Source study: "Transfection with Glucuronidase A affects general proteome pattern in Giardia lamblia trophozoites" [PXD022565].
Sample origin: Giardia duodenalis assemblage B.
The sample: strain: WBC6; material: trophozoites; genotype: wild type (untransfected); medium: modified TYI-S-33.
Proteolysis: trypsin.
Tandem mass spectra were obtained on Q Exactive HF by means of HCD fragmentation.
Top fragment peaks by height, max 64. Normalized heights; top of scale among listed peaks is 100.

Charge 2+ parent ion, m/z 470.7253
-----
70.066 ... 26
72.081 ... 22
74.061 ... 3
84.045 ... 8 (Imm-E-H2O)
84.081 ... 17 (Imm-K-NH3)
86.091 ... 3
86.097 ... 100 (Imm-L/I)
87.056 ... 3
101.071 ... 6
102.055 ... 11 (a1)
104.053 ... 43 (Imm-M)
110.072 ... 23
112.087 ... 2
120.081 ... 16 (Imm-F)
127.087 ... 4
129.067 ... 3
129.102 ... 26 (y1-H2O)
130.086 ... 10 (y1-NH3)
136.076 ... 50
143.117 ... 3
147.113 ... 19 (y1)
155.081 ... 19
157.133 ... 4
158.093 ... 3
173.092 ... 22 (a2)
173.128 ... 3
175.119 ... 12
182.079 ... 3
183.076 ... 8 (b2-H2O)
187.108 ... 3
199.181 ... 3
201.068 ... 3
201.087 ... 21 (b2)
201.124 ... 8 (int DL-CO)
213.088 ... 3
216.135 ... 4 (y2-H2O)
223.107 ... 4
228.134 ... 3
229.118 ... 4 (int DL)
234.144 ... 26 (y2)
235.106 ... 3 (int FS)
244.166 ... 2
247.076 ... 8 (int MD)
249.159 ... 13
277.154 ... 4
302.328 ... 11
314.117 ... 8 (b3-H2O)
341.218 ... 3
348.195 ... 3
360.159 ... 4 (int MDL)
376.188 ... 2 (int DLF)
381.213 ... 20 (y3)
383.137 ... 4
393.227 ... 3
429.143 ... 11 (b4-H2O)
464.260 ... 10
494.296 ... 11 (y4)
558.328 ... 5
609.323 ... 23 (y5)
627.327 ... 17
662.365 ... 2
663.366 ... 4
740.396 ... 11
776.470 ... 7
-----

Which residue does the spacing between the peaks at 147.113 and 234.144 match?
The separation is 87.031, consistent with serine (S) at residue mass 87.032.

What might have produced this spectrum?
1. EAMDLFSK: 0.99

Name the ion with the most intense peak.
The peak at m/z 86.097 is the ion Imm-L/I, which here means the immonium ion of leucine or isoleucine.

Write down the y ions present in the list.
y1, y2, y3, y4 and y5.

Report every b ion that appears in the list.
b2.